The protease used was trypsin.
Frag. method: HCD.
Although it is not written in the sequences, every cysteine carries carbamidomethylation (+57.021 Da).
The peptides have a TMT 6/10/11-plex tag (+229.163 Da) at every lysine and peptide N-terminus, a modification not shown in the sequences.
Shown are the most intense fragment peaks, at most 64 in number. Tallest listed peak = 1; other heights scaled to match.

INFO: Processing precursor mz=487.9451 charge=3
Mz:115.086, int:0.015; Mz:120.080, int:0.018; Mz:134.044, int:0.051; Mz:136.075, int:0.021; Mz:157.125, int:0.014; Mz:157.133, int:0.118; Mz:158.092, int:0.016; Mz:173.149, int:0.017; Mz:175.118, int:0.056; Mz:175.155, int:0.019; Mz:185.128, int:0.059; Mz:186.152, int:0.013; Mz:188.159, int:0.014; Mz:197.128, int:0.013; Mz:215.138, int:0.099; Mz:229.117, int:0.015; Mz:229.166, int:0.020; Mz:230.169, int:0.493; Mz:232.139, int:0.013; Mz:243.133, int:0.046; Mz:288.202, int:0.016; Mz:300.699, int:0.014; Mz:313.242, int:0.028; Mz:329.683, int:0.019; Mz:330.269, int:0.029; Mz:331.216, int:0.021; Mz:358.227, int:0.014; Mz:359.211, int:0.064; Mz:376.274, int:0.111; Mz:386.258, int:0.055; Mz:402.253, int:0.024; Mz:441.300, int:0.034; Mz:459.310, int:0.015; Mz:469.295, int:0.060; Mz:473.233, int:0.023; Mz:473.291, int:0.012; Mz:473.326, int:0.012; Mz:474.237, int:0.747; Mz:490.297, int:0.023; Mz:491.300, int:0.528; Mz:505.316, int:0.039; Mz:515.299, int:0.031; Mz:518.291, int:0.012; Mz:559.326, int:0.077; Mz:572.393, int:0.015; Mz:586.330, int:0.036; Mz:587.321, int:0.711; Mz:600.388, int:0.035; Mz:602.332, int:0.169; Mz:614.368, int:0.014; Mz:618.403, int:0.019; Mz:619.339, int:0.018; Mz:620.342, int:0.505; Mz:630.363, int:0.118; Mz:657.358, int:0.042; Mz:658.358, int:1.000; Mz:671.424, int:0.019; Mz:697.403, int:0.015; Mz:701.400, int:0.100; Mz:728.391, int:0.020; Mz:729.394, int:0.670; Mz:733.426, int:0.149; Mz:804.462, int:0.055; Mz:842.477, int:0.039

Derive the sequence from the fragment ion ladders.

With m/z 487.9451 and charge 3+, the precursor has a neutral mass of 1460.813 Da.

y series, read from the C-terminus, beginning at water plus a proton (19.018):
y1 134.044: +115.026 = D
y2 491.300: +357.256 = K(+229.16)
y3 620.342: +129.042 = E
y4 733.426: +113.084 = L/I
y5 804.462: +71.036 = A
The whole peptide (MH+) lies 657.36 above the last y ion, matching an unassigned stretch

From a start of one proton (1.007), the b ions read from the N-terminal end:
b1 359.211: +358.204 = E with the terminal +229.16
b2 474.237: +115.026 = D
b3 587.321: +113.084 = L/I
b4 658.358: +71.037 = A
b5 729.394: +71.036 = A
b6 842.477: +113.083 = L/I
The last b ion falls 601.33 short of MH+ minus water, which corresponds to an unassigned stretch

The peptide comes out as EDLAALEKD, calculated mass 1460.813 Da. Telling L from I takes more than these masses.

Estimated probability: 99%
Peak labels:
134.044: y1
491.300: y2
620.342: y3
733.426: y4
804.462: y5
359.211: b1
474.237: b2
587.321: b3
658.358: b4
729.394: b5
842.477: b6
473.291: y2-H2O
602.332: y3-H2O
331.216: a1
559.326: a3
630.363: a4
701.400: a5
157.133: int LA-CO
185.128: int LA
215.138: int LE-CO
229.117: int DL
243.133: int LE
600.388: int LEK
671.424: int ALEK
230.169: cleaved tag